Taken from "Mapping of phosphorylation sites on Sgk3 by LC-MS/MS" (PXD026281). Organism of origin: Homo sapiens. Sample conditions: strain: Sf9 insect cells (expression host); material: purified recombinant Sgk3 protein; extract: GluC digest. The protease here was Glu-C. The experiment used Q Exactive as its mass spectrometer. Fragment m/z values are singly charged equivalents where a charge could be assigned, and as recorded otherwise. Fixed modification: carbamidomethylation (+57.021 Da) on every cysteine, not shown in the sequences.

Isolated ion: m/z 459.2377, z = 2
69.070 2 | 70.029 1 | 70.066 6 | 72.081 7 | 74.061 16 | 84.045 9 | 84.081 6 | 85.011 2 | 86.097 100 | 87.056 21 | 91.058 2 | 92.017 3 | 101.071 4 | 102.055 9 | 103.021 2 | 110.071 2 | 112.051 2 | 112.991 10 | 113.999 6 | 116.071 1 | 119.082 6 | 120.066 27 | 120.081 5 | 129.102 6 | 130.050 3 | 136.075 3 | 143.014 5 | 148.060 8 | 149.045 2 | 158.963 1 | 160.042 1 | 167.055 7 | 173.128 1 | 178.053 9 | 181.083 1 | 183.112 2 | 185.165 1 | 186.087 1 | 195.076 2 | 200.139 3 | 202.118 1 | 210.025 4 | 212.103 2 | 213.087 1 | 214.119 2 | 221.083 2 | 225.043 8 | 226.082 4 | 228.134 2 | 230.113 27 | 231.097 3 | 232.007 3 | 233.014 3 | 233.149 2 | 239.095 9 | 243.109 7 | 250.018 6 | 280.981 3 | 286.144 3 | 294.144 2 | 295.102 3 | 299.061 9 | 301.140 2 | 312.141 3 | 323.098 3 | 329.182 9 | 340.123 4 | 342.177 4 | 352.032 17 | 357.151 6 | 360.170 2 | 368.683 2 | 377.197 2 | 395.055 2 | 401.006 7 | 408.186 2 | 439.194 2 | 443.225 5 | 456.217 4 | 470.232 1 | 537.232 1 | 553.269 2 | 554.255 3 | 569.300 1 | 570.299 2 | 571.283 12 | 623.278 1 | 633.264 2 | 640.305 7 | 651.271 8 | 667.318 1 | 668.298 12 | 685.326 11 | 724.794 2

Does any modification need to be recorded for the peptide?
No.

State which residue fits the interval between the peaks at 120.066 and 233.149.
Peak-to-peak difference 113.083; matches leucine or isoleucine (L/I), residue mass 113.084.

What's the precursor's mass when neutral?
By the relation M = (m/z − 1.00728) × 2, M is 916.461 Da.

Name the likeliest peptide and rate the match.
TQVNQNIT
Confidence: 99%

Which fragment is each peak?
* 72.081 = imm(V)
* 74.061 = a1
* 84.045 = imm(Q-NH3)
* 86.097 = imm(L/I)
* 87.056 = imm(N)
* 101.071 = imm(Q)
* 102.055 = y1-H2O
* 120.066 = y1
* 200.139 = int. QV-CO
* 202.118 = a2
* 212.103 = b2-H2O
* 213.087 = b2-NH3
* 214.119 = int. VN
* 228.134 = int. QV
* 230.113 = b2
* 233.149 = y2
* 243.109 = int. NQ
* 329.182 = b3
* 342.177 = int. QVN
* 357.151 = int. NQN
* 443.225 = b4
* 456.217 = int. VNQN
* 470.232 = int. QVNQ
* 553.269 = b5-H2O
* 554.255 = b5-NH3
* 571.283 = b5
* 667.318 = b6-H2O
* 668.298 = b6-NH3
* 685.326 = b6

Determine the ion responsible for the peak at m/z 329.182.
m/z 329.182 is b3: the first 3 residues (TQV), charge 1+.